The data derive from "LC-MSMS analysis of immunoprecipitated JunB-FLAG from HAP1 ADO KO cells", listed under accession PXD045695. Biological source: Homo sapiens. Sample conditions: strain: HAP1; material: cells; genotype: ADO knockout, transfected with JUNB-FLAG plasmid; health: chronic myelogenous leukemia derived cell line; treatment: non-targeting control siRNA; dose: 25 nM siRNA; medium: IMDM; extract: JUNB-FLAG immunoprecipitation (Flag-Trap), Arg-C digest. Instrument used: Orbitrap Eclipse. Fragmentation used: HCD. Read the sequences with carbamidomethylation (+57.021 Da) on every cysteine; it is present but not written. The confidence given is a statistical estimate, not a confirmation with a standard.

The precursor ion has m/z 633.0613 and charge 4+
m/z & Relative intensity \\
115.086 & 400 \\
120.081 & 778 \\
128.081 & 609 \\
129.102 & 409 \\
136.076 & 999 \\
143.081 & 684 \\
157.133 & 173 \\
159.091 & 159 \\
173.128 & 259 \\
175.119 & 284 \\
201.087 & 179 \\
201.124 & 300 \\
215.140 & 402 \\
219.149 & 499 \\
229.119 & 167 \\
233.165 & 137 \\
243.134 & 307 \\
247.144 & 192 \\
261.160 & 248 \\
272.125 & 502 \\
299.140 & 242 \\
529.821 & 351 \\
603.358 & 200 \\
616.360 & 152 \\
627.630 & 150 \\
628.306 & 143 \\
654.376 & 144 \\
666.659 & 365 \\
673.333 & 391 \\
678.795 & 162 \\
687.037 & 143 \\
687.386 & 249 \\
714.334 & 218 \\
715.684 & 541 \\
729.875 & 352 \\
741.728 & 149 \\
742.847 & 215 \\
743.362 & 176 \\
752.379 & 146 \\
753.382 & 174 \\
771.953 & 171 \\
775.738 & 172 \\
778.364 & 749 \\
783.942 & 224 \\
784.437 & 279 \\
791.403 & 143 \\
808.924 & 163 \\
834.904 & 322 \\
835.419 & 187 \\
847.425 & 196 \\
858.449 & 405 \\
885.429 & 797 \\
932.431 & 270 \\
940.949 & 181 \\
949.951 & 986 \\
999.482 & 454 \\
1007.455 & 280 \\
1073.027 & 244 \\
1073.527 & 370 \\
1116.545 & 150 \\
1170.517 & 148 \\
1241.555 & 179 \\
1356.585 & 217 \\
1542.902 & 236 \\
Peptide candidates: {"AAELFVETIAKDAYCCAQQGKR": "high"}
Mods: only the fixed ones
Theoretical neutral mass: 2528.2152 Da
Precursor mass error: +0.4 ppm
Bond coverage: 17 of 21
Protein match: DNA polymerase epsilon subunit 4 (POLE4, Q9NR33)
Taxon: Homo sapiens
Order not fixed by the main ion series: Q18-K21
Peak assignments: {"y1": 175.12, "y5": 616.36, "y6": 687.39, "y7": 847.43, "y8": 1007.46, "y9": 1170.52, "y10": 1241.56, "y11": 1356.59, "y11(2+)": 678.80, "y12(2+)": 742.85, "y13(2+)": 778.36, "y14(2+)": 834.90, "y15(2+)": 885.43, "y16(2+)": 949.95, "y17(2+)": 999.48, "y17(3+)": 666.66, "y18(2+)": 1073.03, "y18(3+)": 715.68, "y19(3+)": 753.38, "b2": 143.08, "b3": 272.13, "y16-18(2+)": 940.95, "a2": 115.09, "internal-AE": 201.09, "internal-VE-28": 201.12, "internal-TI": 215.14, "internal-FV-28": 219.15, "internal-VE": 229.12, "internal-LF-28": 233.17, "internal-EL": 243.13, "internal-FV": 247.14, "internal-LF": 261.16, "imm. F": 120.08, "imm. Y": 136.08, "y18(2+) M+1": 1073.53}